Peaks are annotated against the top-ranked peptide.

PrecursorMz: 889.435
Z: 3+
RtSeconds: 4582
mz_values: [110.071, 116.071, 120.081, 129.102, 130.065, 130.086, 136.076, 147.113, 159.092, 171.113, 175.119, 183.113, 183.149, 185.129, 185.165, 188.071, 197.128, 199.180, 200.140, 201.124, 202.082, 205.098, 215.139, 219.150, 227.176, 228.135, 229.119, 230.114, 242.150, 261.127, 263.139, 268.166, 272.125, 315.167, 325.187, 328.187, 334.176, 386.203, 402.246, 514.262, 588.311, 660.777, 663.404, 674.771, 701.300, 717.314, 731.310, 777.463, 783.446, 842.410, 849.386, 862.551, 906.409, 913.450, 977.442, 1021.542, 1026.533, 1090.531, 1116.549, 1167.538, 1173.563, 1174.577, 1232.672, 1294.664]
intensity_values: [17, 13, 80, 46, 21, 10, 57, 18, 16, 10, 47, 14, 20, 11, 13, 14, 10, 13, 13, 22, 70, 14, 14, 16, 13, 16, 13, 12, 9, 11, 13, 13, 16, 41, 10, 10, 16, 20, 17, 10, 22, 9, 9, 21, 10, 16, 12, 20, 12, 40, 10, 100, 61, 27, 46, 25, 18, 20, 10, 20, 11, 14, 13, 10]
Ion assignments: 175.119: y1, 402.246: y4, 588.311: y6, 849.386: y8, 906.409: y9, 977.442: y10, 1090.531: y11, 202.082: b2, 315.167: b3, 386.203: b4, 514.262: b5, 842.410: y9-CH4SO, 913.450: y10-CH4SO, 1026.533: y11-CH4SO, 1173.563: y12-CH4SO, 228.135: internal-GAV, 242.150: internal-LAG
Candidates:
- SNIAQTLAEMGVTLM(ox)LAGNM(ox)GEGAVR (medium)
- SNIAQTLAEM(ox)GVTLMLAGNM(ox)GEGAVR (very low)
Same sequence; the site is what is uncertain.
Observed mass: 2665.283 Da

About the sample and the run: Enzymatic digestion was performed using trypsin. Fragmentation by HCD; spectra measured on Orbitrap Exploris 480.